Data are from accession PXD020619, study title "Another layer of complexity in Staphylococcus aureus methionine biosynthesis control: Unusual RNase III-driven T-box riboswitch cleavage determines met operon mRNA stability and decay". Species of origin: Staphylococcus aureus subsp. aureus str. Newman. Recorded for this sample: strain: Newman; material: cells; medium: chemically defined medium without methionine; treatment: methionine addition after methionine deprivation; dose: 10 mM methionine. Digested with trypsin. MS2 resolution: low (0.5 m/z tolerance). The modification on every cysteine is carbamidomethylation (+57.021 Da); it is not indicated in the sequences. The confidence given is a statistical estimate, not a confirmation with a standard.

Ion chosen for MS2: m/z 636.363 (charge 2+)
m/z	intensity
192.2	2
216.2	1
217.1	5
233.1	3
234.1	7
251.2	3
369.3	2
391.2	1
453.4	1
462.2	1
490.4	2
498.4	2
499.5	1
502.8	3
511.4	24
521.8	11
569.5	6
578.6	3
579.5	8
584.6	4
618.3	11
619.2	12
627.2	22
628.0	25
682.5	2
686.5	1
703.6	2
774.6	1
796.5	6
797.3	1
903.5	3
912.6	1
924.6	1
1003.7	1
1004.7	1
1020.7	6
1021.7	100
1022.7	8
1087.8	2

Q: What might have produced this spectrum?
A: NK[+8.0142]PQNLAEIAR[+10.0083]
Confidence in the match: 99%

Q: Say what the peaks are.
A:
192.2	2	unknown
216.2	1	unknown
217.1	5	unknown
233.1	3	b2-H2O+
234.1	7	b2-NH3+
251.2	3	b2+
369.3	2	y3+
391.2	1	unknown
453.4	1	unknown
462.2	1	unknown
490.4	2	unknown
498.4	2	y4+
499.5	1	y4+ iso1
502.8	3	unknown
511.4	24	y9++
521.8	11	unknown
569.5	6	y5+
578.6	3	unknown
579.5	8	y10++
584.6	4	unknown
618.3	11	unknown
619.2	12	unknown
627.2	22	precursor-H2O++
628.0	25	unknown
682.5	2	y6+
686.5	1	unknown
703.6	2	unknown
774.6	1	unknown
796.5	6	y7+
797.3	1	unknown
903.5	3	b8+
912.6	1	unknown
924.6	1	unknown
1003.7	1	y9-H2O+
1004.7	1	unknown
1020.7	6	unknown
1021.7	100	y9+
1022.7	8	y9+ iso1
1087.8	2	unknown

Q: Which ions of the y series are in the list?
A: y3, y4, y5, y6, y7, y9 and y10.